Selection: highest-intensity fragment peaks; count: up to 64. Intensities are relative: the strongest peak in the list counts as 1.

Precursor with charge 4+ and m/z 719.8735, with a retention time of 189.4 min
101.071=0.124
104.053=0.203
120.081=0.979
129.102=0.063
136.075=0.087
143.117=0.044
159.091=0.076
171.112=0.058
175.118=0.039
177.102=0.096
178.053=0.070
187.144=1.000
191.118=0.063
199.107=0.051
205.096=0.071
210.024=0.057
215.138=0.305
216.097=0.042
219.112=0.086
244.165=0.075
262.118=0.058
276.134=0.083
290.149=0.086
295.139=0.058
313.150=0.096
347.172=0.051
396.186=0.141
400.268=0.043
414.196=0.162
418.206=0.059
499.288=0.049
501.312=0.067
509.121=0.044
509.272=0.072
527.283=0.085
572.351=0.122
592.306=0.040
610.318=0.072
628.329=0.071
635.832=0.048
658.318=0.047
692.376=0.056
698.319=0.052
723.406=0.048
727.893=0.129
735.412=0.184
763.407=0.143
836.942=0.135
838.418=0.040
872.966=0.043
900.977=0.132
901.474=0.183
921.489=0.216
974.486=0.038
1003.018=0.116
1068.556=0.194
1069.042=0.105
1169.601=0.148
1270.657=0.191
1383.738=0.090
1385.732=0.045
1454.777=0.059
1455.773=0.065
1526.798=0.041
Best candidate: TLPTNTLMGFGAFAALTTFWYATRPK (near certain)
Modified residues: none; Molecular formula: C136H202N32O35S; Mass error: -2.9 ppm; Intensity explained: 87%; Bond coverage: 18 of 25; Stretches of unproven order: T1-L2, P3-N5, L7-M8, G9-F10, G11-A12, P25-K26
Fragment assignments: a2 = 187.144, F immonium = 120.081, b2 = 215.138, y7 = 921.489, M immonium = 104.053, y8 = 1068.556, y10 = 1270.657, y6 = 735.412, y16++ M+1 = 901.474, PTNT internal = 414.196, y9 = 1169.601, y13++ = 763.407, y14++ = 836.942, y16++ = 900.977, y12++ = 727.893, y5 = 572.351, y18++ = 1003.018, PTN internal = 313.150, GF-CO internal = 177.102, y11 = 1383.738, Y immonium = 136.075, AFA internal = 290.149, AF internal = 219.112, b5 = 527.283, FGA internal = 276.134, W immonium = 159.091, y2 = 244.165, b6-H2O = 610.318, y13+++ = 509.272, GF internal = 205.096, b6 = 628.329, y4 = 501.312, y12 M+1 = 1455.773, AF-CO internal = 191.118, y1-H2O = 129.102, y12 = 1454.777, GFG internal = 262.118, PTN-H2O internal = 295.139, PT-CO internal = 171.112, y11++ = 692.376, PT internal = 199.107, GAFA internal = 347.172, a5 = 499.288, y10++ = 635.832, b7-H2O = 723.406, PTNTLM internal = 658.318, y3 = 400.268, TN internal = 216.097

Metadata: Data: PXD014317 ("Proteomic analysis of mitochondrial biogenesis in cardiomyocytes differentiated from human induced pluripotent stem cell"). Species listed for the study: Homo sapiens and Mus musculus. Proteins were subjected to digestion with trypsin. The data come from Q Exactive.